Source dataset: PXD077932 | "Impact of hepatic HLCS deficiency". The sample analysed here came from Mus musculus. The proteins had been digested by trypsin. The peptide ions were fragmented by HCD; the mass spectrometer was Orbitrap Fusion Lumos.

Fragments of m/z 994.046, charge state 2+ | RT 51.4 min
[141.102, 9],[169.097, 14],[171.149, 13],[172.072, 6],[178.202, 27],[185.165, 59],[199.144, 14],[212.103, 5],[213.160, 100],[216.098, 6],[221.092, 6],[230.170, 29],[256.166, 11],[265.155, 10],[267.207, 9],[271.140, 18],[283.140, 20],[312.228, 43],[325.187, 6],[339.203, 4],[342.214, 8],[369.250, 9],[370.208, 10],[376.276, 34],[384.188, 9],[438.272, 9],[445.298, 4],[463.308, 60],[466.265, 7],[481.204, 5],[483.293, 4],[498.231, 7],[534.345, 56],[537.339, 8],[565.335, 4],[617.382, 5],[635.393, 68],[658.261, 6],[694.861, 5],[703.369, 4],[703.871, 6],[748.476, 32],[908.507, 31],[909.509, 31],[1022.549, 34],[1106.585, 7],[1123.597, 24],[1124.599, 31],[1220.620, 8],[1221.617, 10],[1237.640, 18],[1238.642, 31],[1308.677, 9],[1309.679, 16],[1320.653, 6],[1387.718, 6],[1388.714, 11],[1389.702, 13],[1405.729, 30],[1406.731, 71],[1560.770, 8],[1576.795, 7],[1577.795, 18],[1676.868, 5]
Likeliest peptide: VIVVGNPANTNC[Carbamidomethyl]LTASK[TMT6plex]
Certainty: 99%
Mods: carbamidomethylation on C12 and a TMT 6/10/11-plex tag on K17 | Formula: C82[13C]4H148N23[15N]O27S | Monoisotopic mass: 1986.0771 Da | Bond coverage: 14 of 16 | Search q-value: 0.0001 | Precursor neutral mass: 1986.077 Da
Peaks accounted for: 213.160 b2+; 635.393 y4+; 463.308 y2+; 185.165 a2+; 534.345 y3+; 312.228 b3+; 1022.549 y7+; 376.276 y1+; 748.476 y5+; 1124.599 y8+ M+1; 909.509 y6+ M+1; 908.507 y6+; 1405.729 y11+; 230.170 intact tag; 1123.597 y8+; 283.140 internal NPA; 1237.640 y9+; 271.140 internal VGN; 199.144 internal VV; 169.097 internal PA; 171.149 internal VV-CO; 256.166 internal VVG; 1388.714 y11-NH3+; 1221.617 y9-NH3+ M+1; 370.208 internal VVGN; 384.188 internal PANT; 1308.677 y10+; 369.250 internal IVVG; 141.102 internal PA-CO; 1220.620 y9-NH3+; 498.231 internal PANTN; 1576.795 y13+; 216.098 internal NT; 703.871 y11++ M+1; 658.261 internal PANTNC[Carbamidomethyl]; 1387.718 y11-H2O+; 172.072 internal GN; 212.103 internal NP; 617.382 y4-H2O+; 694.861 y11-NH3++; 445.298 y2-H2O+; 703.369 y11++; 565.335 b6-NH3+